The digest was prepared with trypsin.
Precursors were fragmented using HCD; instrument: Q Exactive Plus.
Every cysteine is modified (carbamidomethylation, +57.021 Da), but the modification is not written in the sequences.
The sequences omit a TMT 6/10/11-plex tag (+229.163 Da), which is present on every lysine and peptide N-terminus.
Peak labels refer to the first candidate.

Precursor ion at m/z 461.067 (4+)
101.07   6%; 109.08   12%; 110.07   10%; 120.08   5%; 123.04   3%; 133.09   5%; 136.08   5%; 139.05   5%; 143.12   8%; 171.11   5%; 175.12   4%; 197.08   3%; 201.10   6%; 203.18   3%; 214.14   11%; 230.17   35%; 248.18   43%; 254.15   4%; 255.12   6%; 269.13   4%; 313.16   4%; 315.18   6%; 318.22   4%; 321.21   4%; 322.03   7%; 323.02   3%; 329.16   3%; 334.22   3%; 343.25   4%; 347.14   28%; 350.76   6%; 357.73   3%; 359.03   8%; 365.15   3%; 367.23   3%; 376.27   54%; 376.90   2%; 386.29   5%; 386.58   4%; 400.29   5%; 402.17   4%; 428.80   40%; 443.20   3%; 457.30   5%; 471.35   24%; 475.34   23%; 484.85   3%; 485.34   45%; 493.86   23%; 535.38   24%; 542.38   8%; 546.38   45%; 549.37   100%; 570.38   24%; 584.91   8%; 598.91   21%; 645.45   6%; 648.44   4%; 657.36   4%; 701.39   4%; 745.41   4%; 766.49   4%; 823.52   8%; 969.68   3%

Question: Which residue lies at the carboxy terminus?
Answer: K (lysine).

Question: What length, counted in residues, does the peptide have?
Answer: It contains 11 residues.

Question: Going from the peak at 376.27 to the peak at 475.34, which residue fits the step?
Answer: The gap comes to 99.07. The residue that fits is valine (V), residue mass 99.07.

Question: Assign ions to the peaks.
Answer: {"y1 +K": 376.27, "y2 +V": 475.34, "y3 +A": 546.38, "y4 +V": 645.45, "b1 +L": 343.25, "b2^2 +K": 350.76, "b3^2 +V": 400.29, "b4^2 +G": 428.80, "b5 +L": 969.68, "b5^2": 485.34, "b6^2 +Q": 549.37, "b7^2 +V": 598.91, "b8^2 +V": 648.44, "int. GL-CO": 143.12, "int. GL": 171.11, "imm(Q)": 101.07, "intact tag": 230.17}

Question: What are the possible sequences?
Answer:
1) LKVGLQVVAVK 99%

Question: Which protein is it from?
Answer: 60 kDa heat shock protein, mitochondrial (Hspd1, P63038), residues 291 to 301.

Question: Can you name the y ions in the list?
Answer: y1, y2, y3 and y4.